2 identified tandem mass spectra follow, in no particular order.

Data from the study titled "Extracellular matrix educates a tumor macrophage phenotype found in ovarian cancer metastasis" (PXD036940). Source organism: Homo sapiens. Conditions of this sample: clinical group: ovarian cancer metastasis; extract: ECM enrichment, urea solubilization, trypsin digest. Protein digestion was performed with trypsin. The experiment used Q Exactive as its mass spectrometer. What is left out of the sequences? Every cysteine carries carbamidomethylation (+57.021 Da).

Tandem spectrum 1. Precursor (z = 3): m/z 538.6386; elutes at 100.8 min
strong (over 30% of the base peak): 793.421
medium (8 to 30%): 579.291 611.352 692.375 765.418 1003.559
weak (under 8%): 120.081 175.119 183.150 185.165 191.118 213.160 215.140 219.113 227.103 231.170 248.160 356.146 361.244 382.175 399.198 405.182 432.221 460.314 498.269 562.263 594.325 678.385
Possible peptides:
#1 LVINGNPITIFQER	very high, 99%
Fragment assignments:
120.081,Imm-F
175.119,y1
185.165,a2
213.160,b2
215.140,internal IT
399.198,internal INGN
432.221,y3
562.263,y4-17
579.291,y4
594.325,b6-17
611.352,b6
692.375,y5
793.421,y6
1003.559,y8

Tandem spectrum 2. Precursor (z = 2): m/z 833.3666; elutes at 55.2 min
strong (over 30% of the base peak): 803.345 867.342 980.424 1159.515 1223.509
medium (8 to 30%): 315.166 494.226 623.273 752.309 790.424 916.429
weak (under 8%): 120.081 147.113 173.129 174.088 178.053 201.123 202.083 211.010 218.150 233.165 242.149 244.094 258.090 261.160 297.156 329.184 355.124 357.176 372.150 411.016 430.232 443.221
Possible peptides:
#1 NSLQDQLDEEM(+15.99)EAK	very high, 99%
Fragment assignments:
147.113,y1
174.088,a2
201.123,y2-17
202.083,b2
218.150,y2
242.149,internal LQ
244.094,internal QD
297.156,b3-18
315.166,b3
329.184,y3-18
357.176,internal LQD
372.150,internal QDQ
430.232,y4-64
443.221,b4
494.226,y4
623.273,y5
752.309,y6
803.345,y7-64
867.342,y7
916.429,y8-64
980.424,y8
1159.515,y10-64
1223.509,y10